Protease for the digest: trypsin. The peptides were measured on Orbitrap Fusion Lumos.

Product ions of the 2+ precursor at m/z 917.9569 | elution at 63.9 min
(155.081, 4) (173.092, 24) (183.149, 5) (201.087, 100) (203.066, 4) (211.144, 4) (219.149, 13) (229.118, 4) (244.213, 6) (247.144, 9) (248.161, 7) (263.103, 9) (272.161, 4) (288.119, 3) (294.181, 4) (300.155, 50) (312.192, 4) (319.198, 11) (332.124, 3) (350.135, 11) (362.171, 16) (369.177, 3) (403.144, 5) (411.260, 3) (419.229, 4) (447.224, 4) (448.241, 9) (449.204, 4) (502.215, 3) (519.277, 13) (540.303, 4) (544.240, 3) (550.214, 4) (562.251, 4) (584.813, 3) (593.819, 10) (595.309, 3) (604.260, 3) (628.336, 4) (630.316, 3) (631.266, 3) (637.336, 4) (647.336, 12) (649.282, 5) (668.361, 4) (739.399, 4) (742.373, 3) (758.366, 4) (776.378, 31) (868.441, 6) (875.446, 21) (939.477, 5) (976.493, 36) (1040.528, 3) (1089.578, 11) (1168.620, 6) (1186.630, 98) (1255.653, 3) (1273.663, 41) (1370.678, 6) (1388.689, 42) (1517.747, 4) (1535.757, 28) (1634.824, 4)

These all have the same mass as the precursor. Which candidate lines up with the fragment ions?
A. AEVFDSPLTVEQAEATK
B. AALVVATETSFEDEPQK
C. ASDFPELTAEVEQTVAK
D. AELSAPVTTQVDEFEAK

A = AEVFDSPLTVEQAEATK.

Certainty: high, 99%
Assigned peaks:
| m/z | ion |
|---|---|
| 173.092 | a2 |
| 183.149 | int(PL-CO) |
| 201.087 | b2 |
| 203.066 | int(DS) |
| 211.144 | int(PL) |
| 219.149 | int(VF-CO) |
| 229.118 | int(EV) |
| 247.144 | int(VF) |
| 248.161 | y2 |
| 263.103 | int(FD) |
| 272.161 | a3 |
| 294.181 | int(PLT-H2O) |
| 300.155 | b3 |
| 312.192 | int(PLT) |
| 319.198 | y3 |
| 332.124 | int(FDS-H2O) |
| 350.135 | int(FDS) |
| 362.171 | int(VFD) |
| 411.260 | int(PLTV) |
| 419.229 | a4 |
| 447.224 | b4 |
| 448.241 | y4 |
| 449.204 | int(VFDS) |
| 519.277 | y5 |
| 540.303 | int(PLTVE) |
| 544.240 | b5-H2O |
| 562.251 | b5 |
| 584.813 | y11-H2O²⁺ |
| 593.819 | y11²⁺ |
| 628.336 | y12-H2O²⁺ |
| 631.266 | b6-H2O |
| 637.336 | y12²⁺ |
| 647.336 | y6 |
| 649.282 | b6 |
| 668.361 | int(PLTVEQ) |
| 758.366 | y7-H2O |
| 776.378 | y7 |
| 875.446 | y8 |
| 976.493 | y9 |
| 1089.578 | y10 |
| 1168.620 | y11-H2O |
| 1186.630 | y11 |
| 1255.653 | y12-H2O |
| 1273.663 | y12 |
| 1370.678 | y13-H2O |
| 1388.689 | y13 |
| 1517.747 | y14-H2O |
| 1535.757 | y14 |
| 1634.824 | y15 |